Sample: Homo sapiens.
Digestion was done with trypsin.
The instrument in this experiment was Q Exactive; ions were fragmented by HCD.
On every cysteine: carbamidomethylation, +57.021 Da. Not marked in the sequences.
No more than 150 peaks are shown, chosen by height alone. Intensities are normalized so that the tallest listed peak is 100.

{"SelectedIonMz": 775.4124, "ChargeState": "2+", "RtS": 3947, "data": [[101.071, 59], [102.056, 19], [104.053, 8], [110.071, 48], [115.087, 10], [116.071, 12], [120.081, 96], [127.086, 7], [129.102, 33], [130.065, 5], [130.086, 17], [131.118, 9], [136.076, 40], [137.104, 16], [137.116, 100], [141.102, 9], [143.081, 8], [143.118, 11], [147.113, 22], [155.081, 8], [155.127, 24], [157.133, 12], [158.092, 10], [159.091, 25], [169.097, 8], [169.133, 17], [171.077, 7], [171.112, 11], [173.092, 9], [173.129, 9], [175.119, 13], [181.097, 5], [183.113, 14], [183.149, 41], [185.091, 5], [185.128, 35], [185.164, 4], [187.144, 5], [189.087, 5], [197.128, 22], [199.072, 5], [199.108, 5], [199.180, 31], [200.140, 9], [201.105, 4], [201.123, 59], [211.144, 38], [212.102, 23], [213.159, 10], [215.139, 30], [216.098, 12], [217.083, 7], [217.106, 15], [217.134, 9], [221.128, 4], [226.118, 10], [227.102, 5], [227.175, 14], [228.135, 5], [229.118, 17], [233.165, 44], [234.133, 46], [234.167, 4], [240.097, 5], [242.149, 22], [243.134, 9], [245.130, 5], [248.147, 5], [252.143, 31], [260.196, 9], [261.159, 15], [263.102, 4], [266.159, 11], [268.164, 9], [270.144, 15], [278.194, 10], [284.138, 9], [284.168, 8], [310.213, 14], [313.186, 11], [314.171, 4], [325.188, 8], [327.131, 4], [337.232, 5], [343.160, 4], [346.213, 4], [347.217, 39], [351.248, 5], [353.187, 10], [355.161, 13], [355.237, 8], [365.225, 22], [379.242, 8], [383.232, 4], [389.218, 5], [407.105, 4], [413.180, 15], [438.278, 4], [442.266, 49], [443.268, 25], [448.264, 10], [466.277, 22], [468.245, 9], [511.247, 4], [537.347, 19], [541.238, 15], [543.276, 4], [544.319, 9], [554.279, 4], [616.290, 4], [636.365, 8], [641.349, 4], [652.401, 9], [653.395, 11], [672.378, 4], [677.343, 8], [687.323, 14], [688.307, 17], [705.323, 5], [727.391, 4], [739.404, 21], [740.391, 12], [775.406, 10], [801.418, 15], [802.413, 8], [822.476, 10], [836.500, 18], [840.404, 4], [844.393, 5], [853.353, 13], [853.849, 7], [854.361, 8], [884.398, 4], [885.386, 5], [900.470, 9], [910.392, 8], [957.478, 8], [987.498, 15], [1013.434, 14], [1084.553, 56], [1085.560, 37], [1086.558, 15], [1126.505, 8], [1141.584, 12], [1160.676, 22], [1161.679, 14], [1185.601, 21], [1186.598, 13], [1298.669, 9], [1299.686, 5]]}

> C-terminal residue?
K (lysine).

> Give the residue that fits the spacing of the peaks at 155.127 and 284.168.
Gap of 129.041 observed, consistent with residue mass 129.043 for glutamate (E).

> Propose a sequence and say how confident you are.
DK[Label:13C(6)15N(2)]LTPWEQFLEK[Label:13C(6)15N(2)]
Certainty: near certain

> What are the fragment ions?
137.116 = y1-H2O, 120.081 = immonium F, 101.071 = immonium Q, 1084.553 = y8, 234.133 = b2-H2O, 347.217 = b3-H2O, 1085.560 = y8 13C, 252.143 = b2, 159.091 = immonium W, 155.127 = y1, 466.277 = b4, 365.225 = b3, 1185.601 = y9, 102.056 = immonium E, 688.307 = internal PWEQF, 413.180 = internal PWE, 801.418 = y6, 987.498 = y7, 541.238 = internal PWEQ, 1086.558 = y8 13C2, 1186.598 = y9 13C, 266.159 = y2-H2O, 775.406 = prec^2, 448.264 = b4-H2O, 544.319 = y4, 1298.669 = y10, 379.242 = y3-H2O, 284.168 = y2, 389.218 = internal QFL, 337.232 = a3, 351.248 = internal K[Label:13C(6)15N(2)]LT, 672.378 = y5, 438.278 = a4

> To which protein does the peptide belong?
ESF1 homolog (ESF1, Q9H501), residues 627 to 638.